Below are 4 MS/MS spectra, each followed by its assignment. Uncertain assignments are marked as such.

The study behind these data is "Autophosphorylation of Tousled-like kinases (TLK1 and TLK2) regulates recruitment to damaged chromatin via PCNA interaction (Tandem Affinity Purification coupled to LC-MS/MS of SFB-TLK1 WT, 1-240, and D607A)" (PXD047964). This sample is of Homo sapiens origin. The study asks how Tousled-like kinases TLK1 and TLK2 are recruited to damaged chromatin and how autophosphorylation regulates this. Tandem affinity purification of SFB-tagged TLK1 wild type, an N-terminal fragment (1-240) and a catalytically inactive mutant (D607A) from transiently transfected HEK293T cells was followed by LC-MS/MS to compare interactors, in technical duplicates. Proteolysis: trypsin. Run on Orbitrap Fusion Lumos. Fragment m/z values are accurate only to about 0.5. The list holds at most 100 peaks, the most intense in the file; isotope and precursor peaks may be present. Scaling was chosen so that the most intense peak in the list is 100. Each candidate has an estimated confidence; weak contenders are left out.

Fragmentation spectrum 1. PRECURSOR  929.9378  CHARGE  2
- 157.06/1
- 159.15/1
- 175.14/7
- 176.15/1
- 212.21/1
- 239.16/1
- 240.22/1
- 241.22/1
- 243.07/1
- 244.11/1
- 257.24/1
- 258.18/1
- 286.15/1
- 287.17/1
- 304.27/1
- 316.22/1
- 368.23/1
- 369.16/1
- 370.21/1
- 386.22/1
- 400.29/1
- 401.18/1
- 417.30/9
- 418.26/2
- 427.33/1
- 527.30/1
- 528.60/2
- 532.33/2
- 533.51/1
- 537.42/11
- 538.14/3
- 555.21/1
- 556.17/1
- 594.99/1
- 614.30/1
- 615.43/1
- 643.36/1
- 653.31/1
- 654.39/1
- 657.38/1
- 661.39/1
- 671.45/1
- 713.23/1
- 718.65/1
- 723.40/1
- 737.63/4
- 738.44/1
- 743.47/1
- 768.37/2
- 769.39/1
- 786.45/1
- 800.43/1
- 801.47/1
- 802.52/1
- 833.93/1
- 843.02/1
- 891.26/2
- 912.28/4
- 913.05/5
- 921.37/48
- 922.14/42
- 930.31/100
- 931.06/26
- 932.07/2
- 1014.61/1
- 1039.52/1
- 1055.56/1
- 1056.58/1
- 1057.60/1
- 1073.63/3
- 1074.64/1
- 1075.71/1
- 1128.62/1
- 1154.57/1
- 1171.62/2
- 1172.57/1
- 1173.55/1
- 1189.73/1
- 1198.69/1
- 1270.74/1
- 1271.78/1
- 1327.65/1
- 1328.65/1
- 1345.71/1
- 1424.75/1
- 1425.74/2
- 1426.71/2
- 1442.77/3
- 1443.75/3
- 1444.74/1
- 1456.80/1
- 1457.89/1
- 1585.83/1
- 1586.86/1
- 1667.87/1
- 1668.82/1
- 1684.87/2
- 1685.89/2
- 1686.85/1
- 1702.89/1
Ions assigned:
175.14: y(1)
417.30: y(3)
532.33: y(4)
661.39: y(5)
1073.63: y(8)
537.42: y(8)(2+)
737.63: y(11)(2+)
257.24: b(2)
386.22: b(3)
786.45: b(6)
1442.77: b(11)
1684.87: b(13)
1056.58: y(8)-NH3
1171.62: y(9)-NH3
1270.74: y(10)-NH3
240.22: b(2)-NH3
368.23: b(3)-H2O
369.16: b(3)-NH3
555.21: b(4)-NH3
768.37: b(6)-H2O
1425.74: b(11)-NH3
921.37: precursor-H2O(2+)
159.15: imm. W
370.21: b(3)-NH3+i
418.26: y(3)+i
533.51: y(4)+i
1057.60: y(8)-NH3+i
1074.64: y(8)+i
1172.57: y(9)-NH3+i
1271.78: y(10)-NH3+i
1426.71: b(11)-NH3+i
1443.75: b(11)+i
1685.89: b(13)+i
Ranking:
1) QQEWVN(+0.98)QQREDIER [high, 99%]

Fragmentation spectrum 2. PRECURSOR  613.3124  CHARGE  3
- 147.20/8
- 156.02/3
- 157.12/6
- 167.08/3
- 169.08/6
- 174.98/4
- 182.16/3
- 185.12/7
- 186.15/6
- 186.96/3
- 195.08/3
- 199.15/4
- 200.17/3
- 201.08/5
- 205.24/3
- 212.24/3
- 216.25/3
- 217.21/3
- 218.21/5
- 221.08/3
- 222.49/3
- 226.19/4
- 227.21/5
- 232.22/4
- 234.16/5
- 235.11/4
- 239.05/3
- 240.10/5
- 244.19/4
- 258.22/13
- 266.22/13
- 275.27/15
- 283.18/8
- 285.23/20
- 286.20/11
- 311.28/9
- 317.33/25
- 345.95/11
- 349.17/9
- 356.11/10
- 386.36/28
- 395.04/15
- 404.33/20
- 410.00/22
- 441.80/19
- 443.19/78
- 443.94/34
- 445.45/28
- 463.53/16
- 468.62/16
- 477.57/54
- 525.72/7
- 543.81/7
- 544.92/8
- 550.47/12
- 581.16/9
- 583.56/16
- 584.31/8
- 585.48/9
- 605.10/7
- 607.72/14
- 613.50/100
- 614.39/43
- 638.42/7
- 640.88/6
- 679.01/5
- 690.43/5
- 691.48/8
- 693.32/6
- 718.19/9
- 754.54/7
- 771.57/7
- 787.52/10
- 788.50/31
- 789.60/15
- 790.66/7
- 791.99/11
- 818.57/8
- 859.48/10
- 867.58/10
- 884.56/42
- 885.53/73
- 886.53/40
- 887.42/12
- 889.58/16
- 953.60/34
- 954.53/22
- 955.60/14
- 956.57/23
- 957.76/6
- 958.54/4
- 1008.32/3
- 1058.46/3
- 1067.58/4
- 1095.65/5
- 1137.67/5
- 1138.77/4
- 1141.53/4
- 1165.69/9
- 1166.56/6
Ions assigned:
147.20: y(1)
275.27: y(2)
404.33: y(3)
691.48: y(6)
788.50: y(7)
885.53: y(8)
443.19: y(8)(2+)
956.57: y(9)
1141.53: y(11)
285.23: b(2)
550.47: b(5)
754.54: b(7)
441.80: b(8)(2+)
953.60: b(9)
477.57: b(9)(2+)
525.72: b(10)(2+)
718.19: b(14)(2+)
258.22: y(2)-NH3
1067.58: y(10)-NH3
607.72: precursor-H2O(3+)
789.60: y(7)+i
886.53: y(8)+i
954.53: b(9)+i
957.76: y(9)+i
Ranking:
1) RKPPAM(+15.99)GQAPPATN(+0.98)EQK [high, 98%]

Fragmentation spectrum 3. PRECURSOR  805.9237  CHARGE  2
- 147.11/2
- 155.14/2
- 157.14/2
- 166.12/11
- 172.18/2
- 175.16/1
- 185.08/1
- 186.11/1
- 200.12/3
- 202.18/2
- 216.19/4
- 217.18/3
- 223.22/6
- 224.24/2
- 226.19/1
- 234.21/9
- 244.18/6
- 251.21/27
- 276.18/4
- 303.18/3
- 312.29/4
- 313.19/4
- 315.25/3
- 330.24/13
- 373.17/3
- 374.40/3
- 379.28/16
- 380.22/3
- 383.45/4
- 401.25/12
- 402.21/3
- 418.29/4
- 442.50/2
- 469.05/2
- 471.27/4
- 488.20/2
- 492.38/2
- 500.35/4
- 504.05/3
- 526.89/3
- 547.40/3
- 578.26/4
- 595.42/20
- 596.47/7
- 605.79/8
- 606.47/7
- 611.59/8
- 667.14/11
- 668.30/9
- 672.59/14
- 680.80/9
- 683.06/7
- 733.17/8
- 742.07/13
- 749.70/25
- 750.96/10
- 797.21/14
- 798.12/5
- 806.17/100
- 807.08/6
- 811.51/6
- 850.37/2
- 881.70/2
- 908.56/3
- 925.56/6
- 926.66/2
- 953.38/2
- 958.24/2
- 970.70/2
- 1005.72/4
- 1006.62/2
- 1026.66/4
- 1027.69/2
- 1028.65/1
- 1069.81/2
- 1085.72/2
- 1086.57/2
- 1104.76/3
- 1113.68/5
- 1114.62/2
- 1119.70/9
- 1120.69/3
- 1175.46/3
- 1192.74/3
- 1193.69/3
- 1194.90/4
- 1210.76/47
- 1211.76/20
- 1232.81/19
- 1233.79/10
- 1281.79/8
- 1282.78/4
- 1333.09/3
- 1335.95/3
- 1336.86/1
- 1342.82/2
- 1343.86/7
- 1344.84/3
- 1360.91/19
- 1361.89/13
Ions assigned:
147.11: y(1)
276.18: y(2)
547.40: y(4)
1005.72: y(7)
1119.70: y(8)
1232.81: y(9)
1360.91: y(10)
749.70: y(11)(2+)
251.21: b(2)
379.28: b(3)
492.38: b(4)
606.47: b(5)
1335.95: b(10)
1342.82: y(10)-H2O
1343.86: y(10)-NH3
223.22: a(2)
797.21: precursor-H2O(2+)
380.22: b(3)+i
1006.62: y(7)+i
1120.69: y(8)+i
1233.79: y(9)+i
1336.86: b(10)+i
1344.84: y(10)-NH3+i
1361.89: y(10)+i
Ranking:
1) IHQLNK(+57.02)SWRDEK [medium, 70%]

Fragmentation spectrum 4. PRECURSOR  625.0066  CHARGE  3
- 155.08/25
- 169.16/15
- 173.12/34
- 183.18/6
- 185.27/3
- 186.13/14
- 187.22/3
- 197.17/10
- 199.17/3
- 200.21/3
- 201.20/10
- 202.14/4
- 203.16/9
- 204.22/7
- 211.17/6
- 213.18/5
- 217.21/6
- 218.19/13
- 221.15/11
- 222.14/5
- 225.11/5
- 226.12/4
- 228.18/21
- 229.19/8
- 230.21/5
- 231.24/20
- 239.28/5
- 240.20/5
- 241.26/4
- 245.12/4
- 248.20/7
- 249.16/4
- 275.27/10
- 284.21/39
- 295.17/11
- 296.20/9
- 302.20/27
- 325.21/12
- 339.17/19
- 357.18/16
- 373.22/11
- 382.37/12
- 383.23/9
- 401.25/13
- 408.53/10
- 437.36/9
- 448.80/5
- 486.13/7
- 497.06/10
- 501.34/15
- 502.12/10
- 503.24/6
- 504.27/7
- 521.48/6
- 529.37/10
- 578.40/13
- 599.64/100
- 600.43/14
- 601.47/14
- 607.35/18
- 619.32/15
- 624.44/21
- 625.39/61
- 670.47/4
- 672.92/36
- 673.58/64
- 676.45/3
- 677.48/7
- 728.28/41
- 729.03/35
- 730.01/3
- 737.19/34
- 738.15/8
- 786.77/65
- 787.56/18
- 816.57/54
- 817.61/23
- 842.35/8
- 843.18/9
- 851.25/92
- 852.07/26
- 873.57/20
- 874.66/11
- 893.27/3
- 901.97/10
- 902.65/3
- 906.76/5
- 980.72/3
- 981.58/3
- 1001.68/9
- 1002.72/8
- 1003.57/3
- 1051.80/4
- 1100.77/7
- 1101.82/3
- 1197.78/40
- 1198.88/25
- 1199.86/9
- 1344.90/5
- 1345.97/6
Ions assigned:
275.27: y(2)
578.40: y(5)
677.48: y(6)
873.57: y(8)
1001.68: y(9)
1100.77: y(10)
1197.78: y(11)
599.64: y(11)(2+)
1344.90: y(12)
672.92: y(12)(2+)
737.19: y(13)(2+)
786.77: y(14)(2+)
851.25: y(15)(2+)
901.97: y(16)(2+)
173.12: b(2)
302.20: b(3)
401.25: b(4)
529.37: b(5)
676.45: b(6)
186.13: y(1)-H2O
155.08: b(2)-H2O
284.21: b(3)-H2O
619.32: precursor-H2O(3+)
874.66: y(8)+i
1101.82: y(10)+i
1198.88: y(11)+i
Ranking:
1) ATEVQFPVKPVVSSEAK(+57.02) [low, 60%]
2) ATEVQFPVK(+57.02)PVVSSEAK [very low, 10%]
These differ only in where the modification sits.